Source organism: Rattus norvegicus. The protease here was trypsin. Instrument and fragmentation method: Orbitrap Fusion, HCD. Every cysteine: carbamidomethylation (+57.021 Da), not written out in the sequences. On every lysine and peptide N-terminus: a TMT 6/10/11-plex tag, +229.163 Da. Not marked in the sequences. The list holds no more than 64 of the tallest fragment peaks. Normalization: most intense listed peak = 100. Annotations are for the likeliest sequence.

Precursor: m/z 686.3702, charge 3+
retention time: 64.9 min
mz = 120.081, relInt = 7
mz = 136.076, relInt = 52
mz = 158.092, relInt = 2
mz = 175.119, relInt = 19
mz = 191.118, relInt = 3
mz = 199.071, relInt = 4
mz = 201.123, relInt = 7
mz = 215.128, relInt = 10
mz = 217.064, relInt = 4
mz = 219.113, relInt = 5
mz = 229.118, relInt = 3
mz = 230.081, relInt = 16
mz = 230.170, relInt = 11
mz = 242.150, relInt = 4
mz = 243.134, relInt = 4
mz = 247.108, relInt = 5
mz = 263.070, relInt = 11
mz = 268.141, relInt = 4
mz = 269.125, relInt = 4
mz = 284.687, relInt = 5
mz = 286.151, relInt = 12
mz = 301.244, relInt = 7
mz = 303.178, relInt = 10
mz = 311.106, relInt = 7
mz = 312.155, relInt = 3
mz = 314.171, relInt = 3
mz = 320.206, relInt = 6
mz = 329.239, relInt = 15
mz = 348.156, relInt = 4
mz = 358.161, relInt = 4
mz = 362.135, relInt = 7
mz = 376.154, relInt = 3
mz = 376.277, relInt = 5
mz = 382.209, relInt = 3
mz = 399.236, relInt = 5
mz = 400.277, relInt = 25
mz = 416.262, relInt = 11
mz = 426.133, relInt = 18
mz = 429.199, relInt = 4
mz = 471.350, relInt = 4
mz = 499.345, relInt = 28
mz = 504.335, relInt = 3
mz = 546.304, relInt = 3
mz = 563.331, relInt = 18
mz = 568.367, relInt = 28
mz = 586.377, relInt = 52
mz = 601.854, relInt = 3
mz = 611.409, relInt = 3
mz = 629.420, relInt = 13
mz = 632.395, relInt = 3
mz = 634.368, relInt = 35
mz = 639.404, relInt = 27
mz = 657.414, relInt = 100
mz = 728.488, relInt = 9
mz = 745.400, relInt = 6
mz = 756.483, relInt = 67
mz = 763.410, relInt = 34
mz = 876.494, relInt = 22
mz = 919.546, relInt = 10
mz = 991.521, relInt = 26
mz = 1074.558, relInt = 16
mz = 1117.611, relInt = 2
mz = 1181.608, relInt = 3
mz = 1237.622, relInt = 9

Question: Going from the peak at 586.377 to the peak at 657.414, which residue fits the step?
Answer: Gap: 71.037 | Match: alanine (A) | Residue mass: 71.037

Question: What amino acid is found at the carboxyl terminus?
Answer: R, that is, arginine.

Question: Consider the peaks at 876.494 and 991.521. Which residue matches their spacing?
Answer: The gap is 115.027, which matches aspartate (D), residue mass 115.027.

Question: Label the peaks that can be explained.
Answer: y1 +R 175.119; y2 +Q 303.178; y3 +L 416.262; y4 +F 563.331; y5 +A 634.368; y6 +E 763.410; y6^2+ 382.209; y7 +L 876.494; y8 +D 991.521; b1 +V 329.239; b2 +A 400.277; b3 +V 499.345; b4 +S 586.377; b5 +A 657.414; b6 +V 756.483; b7 +Y 919.546; b9 +M[Oxidation]D 1181.608; y1-NH3 158.092; y2-NH3 286.151; y3-NH3 399.236; y4-NH3 546.304; y6-H2O 745.400; y9-CH4SO 1074.558; y10-CH4SO 1237.622; b4-H2O 568.367; b5-H2O 639.404; b9-CH4SO 1117.611; a1 301.244; a3 471.350; a5 629.420; a6 728.488; int. AF-CO 191.118; int. DL-CO 201.123; int. AF 219.113; int. DL 229.118; int. LQ 242.150; int. LE 243.134; int. M[Oxidation]D 263.070; int. YM[Oxidation] 311.106; int. LEA 314.171; int. EAF 348.156; int. DLE 358.161; int. M[Oxidation]DL 376.154; int. YM[Oxidation]D 426.133; int. DLEA 429.199; F immonium 120.081; Y immonium 136.076; cleaved tag 230.170

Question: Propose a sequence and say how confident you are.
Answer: VAVSAVYM[Oxidation]DLEAFLQR
P(correct): 99%
Close rivals: none

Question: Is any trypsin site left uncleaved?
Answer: Zero missed sites.

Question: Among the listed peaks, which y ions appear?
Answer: y1, y2, y3, y4, y5, y6, y7 and y8.

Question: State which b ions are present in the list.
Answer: b1, b2, b3, b4, b5, b6, b7 and b9.

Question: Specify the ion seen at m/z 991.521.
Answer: m/z 991.521 corresponds to y8, i.e. the last 8 residues (DLEAFLQR), charge 1+.